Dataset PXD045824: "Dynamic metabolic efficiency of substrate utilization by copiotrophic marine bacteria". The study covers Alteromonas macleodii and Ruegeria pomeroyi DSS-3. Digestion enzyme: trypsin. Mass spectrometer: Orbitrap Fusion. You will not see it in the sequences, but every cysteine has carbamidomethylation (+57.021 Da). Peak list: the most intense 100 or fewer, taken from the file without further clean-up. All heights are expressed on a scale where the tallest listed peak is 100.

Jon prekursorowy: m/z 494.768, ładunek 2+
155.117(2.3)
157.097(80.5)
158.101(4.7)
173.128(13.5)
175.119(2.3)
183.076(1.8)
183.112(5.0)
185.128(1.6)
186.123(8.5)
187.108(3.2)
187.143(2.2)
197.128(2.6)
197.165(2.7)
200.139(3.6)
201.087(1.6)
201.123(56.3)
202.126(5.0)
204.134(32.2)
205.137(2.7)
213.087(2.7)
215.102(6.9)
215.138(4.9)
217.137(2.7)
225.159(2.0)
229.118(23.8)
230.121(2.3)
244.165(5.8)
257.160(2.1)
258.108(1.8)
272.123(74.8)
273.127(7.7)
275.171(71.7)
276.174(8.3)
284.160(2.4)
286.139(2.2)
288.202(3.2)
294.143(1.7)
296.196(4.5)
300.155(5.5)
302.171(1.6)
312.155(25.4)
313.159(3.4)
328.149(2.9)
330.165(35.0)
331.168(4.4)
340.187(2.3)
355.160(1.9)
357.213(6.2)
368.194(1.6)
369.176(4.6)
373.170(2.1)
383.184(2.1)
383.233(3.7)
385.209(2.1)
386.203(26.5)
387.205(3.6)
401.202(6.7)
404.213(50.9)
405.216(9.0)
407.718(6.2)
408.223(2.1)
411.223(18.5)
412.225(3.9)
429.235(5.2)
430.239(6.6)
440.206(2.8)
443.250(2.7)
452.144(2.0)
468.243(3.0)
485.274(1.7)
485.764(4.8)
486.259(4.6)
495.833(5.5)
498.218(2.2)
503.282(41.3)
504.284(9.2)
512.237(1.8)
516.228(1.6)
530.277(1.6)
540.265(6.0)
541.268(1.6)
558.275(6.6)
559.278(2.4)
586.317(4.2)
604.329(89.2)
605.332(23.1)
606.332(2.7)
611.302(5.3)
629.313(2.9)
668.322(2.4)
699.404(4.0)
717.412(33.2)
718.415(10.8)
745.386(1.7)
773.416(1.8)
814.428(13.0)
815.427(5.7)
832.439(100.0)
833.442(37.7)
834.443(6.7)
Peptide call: GVDLTVEAGK
Confidence: confident
Alternatives: n/a
Chemical formula: C42H73N11O16
Calculated mass: 987.5237 Da
Share of listed intensity explained: 88%
From protein: FeS assembly ATPase SufC (sufC, Q5LRV5)
Residues: 21-30
Species: Ruegeria pomeroyi
Neutral mass: 987.521 Da
Order taken from the database: G1-V2, G9-K10
What each peak is: 157.097 [b2]; 158.101 [b2 13C]; 173.128 [int(TV-CO)]; 183.076 [int(EA-H2O)]; 183.112 [int(TV-H2O)]; 186.123 [y2-H2O]; 187.108 [y2-NH3]; 187.143 [int(LT-CO)]; 197.128 [int(LT-H2O)]; 201.087 [int(EA)]; 201.123 [int(TV)]; 202.126 [int(TV) 13C]; 204.134 [y2]; 205.137 [y2 13C]; 215.102 [int(VD)]; 215.138 [int(LT)]; 229.118 [int(DL)]; 230.121 [int(DL) 13C]; 257.160 [y3-H2O]; 258.108 [int(EAG)]; 272.123 [b3]; 273.127 [b3 13C]; 275.171 [y3]; 276.174 [y3 13C]; 300.155 [int(VEA)]; 312.155 [int(DLT-H2O)]; 313.159 [int(DLT-H2O) 13C]; 330.165 [int(DLT)]; 331.168 [int(DLT) 13C]; 357.213 [a4]; 385.209 [b4]; 386.203 [y4-H2O]; 387.205 [y4-H2O 13C]; 401.202 [int(TVEA)]; 404.213 [y4]; 405.216 [y4 13C]; 407.718 [y8-H2O++]; 408.223 [y8-H2O++ 13C]; 429.235 [int(VDLT)]; 443.250 [int(LTVE)]; 468.243 [b5-H2O]; 485.274 [y5-H2O]; 485.764 [p-H2O++]; 486.259 [b5]; 503.282 [y5]; 504.284 [y5 13C]; 586.317 [y6-H2O]; 604.329 [y6]; 605.332 [y6 13C]; 606.332 [y6 13C2]; 699.404 [y7-H2O]; 717.412 [y7]; 718.415 [y7 13C]; 814.428 [y8-H2O]; 815.427 [y8-H2O 13C]; 832.439 [y8]; 833.442 [y8 13C]; 834.443 [y8 13C2]